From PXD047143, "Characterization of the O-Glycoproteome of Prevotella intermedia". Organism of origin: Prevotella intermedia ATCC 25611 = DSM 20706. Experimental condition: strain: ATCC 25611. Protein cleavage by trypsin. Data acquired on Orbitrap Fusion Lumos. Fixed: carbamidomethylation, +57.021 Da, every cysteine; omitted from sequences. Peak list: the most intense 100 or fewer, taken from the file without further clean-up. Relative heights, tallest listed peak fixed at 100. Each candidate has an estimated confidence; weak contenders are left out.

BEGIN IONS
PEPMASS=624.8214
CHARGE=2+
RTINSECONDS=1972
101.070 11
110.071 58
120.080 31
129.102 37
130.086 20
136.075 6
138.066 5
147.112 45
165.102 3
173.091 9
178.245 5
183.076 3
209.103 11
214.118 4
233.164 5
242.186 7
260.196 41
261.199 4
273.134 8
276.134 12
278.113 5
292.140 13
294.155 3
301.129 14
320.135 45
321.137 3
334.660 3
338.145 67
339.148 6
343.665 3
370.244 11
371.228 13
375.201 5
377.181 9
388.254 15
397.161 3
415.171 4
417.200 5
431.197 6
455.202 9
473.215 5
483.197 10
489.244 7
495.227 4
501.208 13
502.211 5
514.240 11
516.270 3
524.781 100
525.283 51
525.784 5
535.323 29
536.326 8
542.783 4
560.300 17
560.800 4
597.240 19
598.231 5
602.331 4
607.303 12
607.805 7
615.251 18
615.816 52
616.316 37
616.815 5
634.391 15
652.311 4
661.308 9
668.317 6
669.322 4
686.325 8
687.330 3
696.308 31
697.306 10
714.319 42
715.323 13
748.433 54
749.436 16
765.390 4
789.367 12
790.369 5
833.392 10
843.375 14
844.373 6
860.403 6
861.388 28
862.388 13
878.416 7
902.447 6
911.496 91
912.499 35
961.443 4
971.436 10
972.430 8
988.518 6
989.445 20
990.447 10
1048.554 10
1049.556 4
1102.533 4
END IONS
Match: EAHYNVFQLK
Assignment confidence: 0.99
Runners-up: n/a
Modified residues: none; Chemical formula: C58H85N15O16; Theoretical neutral mass: 1247.6299 Da; Precursor error: -1.3 ppm; Share of listed intensity explained: 89%; Bonds covered: 9 of 9; Observed mass: 1247.628 Da; Stretches of unproven order: none
Matched peaks:
101.070 imm Q
110.071 imm H
120.080 imm F
129.102 y1-H2O
130.086 y1-NH3
136.075 imm Y
147.112 y1
173.091 a2
183.076 b2-H2O
209.103 internal AH
214.118 internal NV
242.186 y2-H2O
260.196 y2
261.199 y2 isotope
273.134 internal HY-CO
276.134 internal FQ
278.113 internal YN
301.129 internal HY
320.135 b3-H2O
321.137 b3-H2O isotope
338.145 b3
339.148 b3 isotope
370.244 y3-H2O
371.228 y3-NH3
375.201 internal VFQ
377.181 internal YNV
388.254 y3
415.171 internal HYN
431.197 b7++
473.215 a4
483.197 b4-H2O
489.244 internal NVFQ
495.227 b8++
501.208 b4
502.211 b4 isotope
514.240 internal HYNV
516.270 y8-NH3++
524.781 y8++
525.283 y8++ isotope
525.784 y8++ 2nd isotope
535.323 y4
536.326 y4 isotope
560.300 y9++
560.800 y9++ isotope
597.240 b5-H2O
615.251 b5
615.816 prec-H2O++
616.316 prec-H2O++ isotope
616.815 prec-H2O++ 2nd isotope
634.391 y5
686.325 a6
687.330 a6 isotope
696.308 b6-H2O
697.306 b6-H2O isotope
714.319 b6
715.323 b6 isotope
748.433 y6
749.436 y6 isotope
833.392 a7
843.375 b7-H2O
844.373 b7-H2O isotope
861.388 b7
862.388 b7 isotope
911.496 y7
912.499 y7 isotope
971.436 b8-H2O
989.445 b8
990.447 b8 isotope
1048.554 y8
1049.556 y8 isotope
1102.533 b9